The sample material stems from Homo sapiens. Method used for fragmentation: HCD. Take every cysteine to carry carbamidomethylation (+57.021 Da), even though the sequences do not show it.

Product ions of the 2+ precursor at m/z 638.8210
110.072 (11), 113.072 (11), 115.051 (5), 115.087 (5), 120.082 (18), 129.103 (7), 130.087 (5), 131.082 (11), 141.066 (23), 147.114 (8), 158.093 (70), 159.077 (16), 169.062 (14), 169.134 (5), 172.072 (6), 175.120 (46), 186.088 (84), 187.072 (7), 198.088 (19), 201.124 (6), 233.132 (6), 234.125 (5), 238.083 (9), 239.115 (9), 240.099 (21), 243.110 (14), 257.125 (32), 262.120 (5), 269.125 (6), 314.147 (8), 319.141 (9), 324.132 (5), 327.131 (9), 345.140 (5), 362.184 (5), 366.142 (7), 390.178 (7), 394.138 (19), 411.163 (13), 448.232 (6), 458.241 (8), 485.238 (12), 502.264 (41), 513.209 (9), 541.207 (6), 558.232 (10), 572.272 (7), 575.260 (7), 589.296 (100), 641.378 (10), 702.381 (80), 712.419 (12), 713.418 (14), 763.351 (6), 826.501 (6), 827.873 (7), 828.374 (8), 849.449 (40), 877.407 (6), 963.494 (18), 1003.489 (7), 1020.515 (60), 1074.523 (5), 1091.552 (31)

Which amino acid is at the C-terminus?
The residue is arginine (R).

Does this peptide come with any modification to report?
None to report.

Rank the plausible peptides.
NAAGNFISPTER
Reliability: near certain

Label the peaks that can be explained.
120.082: imm. F; 158.093: a2+; 169.062: b2-NH3+; 172.072: internal GN; 175.120: y1+; 186.088: b2+; 201.124: internal IS; 234.125: internal NF-CO; 239.115: b3-H2O+; 240.099: b3-NH3+; 243.110: internal AGN; 257.125: b3+; 262.120: internal NF; 314.147: b4+; 319.141: internal GNF; 390.178: internal AGNF; 411.163: b5-NH3+; 485.238: y4-NH3+; 502.264: y4+; 558.232: b6-NH3+; 572.272: y5-NH3+; 575.260: b6+; 589.296: y5+; 702.381: y6+; 849.449: y7+; 963.494: y8+; 1003.489: y9-NH3+; 1020.515: y9+; 1074.523: y10-NH3+; 1091.552: y10+

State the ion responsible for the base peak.
The ion observed at m/z 589.296 is y5+. It represents the last 5 residues (SPTER), charge 1+.